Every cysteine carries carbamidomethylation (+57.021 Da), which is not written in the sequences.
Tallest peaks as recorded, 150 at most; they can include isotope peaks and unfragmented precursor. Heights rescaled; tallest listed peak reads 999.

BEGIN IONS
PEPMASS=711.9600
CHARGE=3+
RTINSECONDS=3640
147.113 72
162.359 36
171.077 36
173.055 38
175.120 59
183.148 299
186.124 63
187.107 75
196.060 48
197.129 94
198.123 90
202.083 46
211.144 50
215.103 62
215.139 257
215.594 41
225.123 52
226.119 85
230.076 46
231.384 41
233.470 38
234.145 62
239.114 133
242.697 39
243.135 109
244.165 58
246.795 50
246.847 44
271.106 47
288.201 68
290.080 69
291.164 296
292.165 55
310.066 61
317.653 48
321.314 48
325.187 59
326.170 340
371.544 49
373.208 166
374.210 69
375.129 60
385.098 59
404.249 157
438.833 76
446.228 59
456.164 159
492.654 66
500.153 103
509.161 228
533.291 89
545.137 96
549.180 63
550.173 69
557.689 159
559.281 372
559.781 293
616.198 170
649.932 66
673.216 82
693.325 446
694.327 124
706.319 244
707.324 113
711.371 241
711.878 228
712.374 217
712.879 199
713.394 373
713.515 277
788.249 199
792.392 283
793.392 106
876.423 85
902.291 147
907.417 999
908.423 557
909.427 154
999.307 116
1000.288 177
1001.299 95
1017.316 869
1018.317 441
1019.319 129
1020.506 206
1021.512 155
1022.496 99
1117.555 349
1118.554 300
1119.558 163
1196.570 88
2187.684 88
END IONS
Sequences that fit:
  HTGCCGDNDPIDVCEIGSK (0.99)
Mods: only the fixed ones; Calculated mass: 2132.8561 Da; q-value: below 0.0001; Protein: Inorganic pyrophosphatase (Ppa1, Q9D819); Protein positions: 110-128; Protein's organism: Mus musculus
Annotation: y8 907.417 | b9 1017.316 | y8 M+1 908.423 | y6 693.325 | b9 M+1 1018.317 | y10^2+ 559.281 | y10 1117.555 | DPI internal 326.170 | y10 M+1 1118.554 | PI-28 internal 183.148 | y3 291.164 | y10^2+ M+1 559.781 | y7 792.392 | EI-28 internal 215.139 | b9^2+ 509.161 | y9 1020.506 | b7 788.249 | b9-17 1000.288 | b5 616.198 | y10 M+2 1119.558 | b10^2+ 557.689 | b4 456.164 | y4 404.249 | y9 M+1 1021.512 | y8 M+2 909.427 | b8 902.291 | b2 239.114 | b9 M+2 1019.319 | y6 M+1 694.327 | b9-18 999.307 | EI internal 243.135 | y7 M+1 793.392 | b9-18^2+ 500.153 | b9-17 M+1 1001.299 | y5 533.291 | b6 673.216 | DV-28 internal 187.107 | y1 147.113 | CE internal 290.080 | b10-17^2+ 549.180 | y2 234.145 | DV internal 215.103 | y3 M+1 292.165 | EI-18 internal 225.123 | PI internal 211.144 | DN-28 internal 202.083 | DN internal 230.076 | GD internal 173.055

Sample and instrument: This one is from Mus musculus. Sample conditions: material: retina; genotype: wild type; health: healthy; time: postnatal day 38; setting: dark rearing to postnatal day 28, then cyclic light rearing for 9 days; sex: female. The protease used was trypsin. Instrument and fragmentation method: Q Exactive, HCD.